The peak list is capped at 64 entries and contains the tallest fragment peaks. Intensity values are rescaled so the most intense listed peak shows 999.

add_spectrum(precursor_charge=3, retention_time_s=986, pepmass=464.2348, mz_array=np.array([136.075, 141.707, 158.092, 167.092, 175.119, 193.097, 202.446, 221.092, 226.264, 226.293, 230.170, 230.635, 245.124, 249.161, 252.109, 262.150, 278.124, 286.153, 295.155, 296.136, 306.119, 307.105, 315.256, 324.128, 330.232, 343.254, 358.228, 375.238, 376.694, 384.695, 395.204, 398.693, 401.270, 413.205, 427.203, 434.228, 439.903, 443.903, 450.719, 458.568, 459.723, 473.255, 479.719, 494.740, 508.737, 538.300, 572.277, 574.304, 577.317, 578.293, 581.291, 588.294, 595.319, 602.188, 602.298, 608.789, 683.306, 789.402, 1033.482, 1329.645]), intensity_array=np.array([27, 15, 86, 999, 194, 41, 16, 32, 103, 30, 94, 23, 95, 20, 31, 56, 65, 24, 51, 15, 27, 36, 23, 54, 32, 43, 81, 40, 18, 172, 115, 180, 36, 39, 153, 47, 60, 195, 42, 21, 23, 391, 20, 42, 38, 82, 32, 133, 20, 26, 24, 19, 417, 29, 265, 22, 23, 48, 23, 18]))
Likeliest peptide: [TMT6plex]-QDEH[Carbamidomethyl]GYISR
Estimated confidence: high, 90%
Modifications: a TMT 6/10/11-plex tag on the N-terminus and carbamidomethylation on H4
Chemical formula: C56[13C]4H92N17[15N]O20
Calculated monoisotopic mass: 1389.6840 Da
Precursor mass error: -1.0 ppm
Bond coverage: 8 of 8
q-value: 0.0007
From protein: Heat shock protein beta-1 (HSPB1, P04792)
Neutral mass: 1389.683 Da
Residues the ladder does not order: none
Ions assigned:
imm(Y): 136.08
y1-NH3: 158.09
y1: 175.12
int. GY-CO: 193.10
int. GY: 221.09
intact tag: 230.17
y2-NH3: 245.12
int. H[Carbamidomethyl]G: 252.11
y2: 262.15
int. EH[Carbamidomethyl]-CO: 296.14
int. EH[Carbamidomethyl]-H2O: 306.12
int. EH[Carbamidomethyl]: 324.13
a1: 330.23
b1: 358.23
y3: 375.24
y6++: 395.20
b4++: 398.69
b5++: 427.20
y7-H2O++: 450.72
y7++: 459.72
b2: 473.26
b6++: 508.74
y4: 538.30
a3: 574.30
y5-H2O: 577.32
y5-NH3: 578.29
y5: 595.32
b3: 602.30
b8++: 608.79
y6: 789.40
y8: 1033.48

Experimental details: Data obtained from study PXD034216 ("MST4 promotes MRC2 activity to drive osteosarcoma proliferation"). Organism of origin: Homo sapiens. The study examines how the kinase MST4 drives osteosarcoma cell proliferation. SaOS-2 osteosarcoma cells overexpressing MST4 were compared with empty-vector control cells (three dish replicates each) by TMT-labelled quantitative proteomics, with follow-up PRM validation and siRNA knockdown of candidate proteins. The protease here was trypsin. Which instrument and fragmentation? Orbitrap Fusion and HCD.